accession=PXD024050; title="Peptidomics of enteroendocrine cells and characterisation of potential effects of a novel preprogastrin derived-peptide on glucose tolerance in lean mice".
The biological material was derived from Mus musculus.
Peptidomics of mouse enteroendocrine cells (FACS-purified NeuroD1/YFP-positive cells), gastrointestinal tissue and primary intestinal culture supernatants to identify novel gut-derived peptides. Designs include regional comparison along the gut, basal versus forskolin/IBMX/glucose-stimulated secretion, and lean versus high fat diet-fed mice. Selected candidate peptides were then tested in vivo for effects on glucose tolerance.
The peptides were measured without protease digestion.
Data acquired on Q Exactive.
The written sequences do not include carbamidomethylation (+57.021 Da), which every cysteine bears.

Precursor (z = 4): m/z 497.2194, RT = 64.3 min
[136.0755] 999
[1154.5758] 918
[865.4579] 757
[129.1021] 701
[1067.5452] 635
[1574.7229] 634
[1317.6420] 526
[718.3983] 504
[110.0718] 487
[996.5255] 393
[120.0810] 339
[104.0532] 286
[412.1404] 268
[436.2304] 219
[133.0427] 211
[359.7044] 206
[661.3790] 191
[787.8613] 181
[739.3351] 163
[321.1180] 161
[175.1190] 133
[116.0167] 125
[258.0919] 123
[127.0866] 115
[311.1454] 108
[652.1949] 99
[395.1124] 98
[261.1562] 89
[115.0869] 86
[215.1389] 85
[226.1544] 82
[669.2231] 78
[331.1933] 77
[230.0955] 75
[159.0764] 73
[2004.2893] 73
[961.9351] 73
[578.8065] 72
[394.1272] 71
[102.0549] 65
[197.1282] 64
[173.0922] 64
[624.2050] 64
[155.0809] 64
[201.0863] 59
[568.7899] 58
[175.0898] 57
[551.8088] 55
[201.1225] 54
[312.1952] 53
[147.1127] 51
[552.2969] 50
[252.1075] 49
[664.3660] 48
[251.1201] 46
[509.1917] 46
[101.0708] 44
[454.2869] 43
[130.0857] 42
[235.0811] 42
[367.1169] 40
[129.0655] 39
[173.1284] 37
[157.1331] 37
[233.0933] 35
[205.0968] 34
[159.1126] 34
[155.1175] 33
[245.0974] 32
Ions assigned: 175.1190 = y1 +R, 436.2304 = y4 +GFG, 661.3790 = y6 +PK, 331.1933 = y6++, 718.3983 = y7 +G, 359.7044 = y7++, 1067.5452 = y10 +AMF, 1154.5758 = y11 +S, 1317.6420 = y12 +Y, 739.3351 = y13++ +C, 1574.7229 = y14 +P, 787.8613 = y14++, 412.1404 = b3 +CNH, 509.1917 = b4 +P, 669.2231 = b5 +C, 568.7899 = y11-H2O++, 394.1272 = b3-H2O, 395.1124 = b3-NH3, 652.1949 = b5-NH3, 133.0427 = a1, 127.0866 = int GP-CO, 155.0809 = int GP, 159.0764 = int SA, 205.0968 = int FG, 226.1544 = int PK, 230.0955 = int PC-CO, 252.1075 = int NH, 258.0919 = int PC, 104.0532 = immonium M, 110.0718 = immonium H, 120.0810 = immonium F, 136.0755 = immonium Y
Top candidate: CNHPCYSAMFGPKGFGR
Match probability: 0.99
PTMs: only the fixed ones | Theoretical neutral mass: 1984.8495 Da | Bond coverage: 9 of 16 | From protein: Cysteine-rich protein 1 (Crip1, P63254) | Observed mass: 1984.848 Da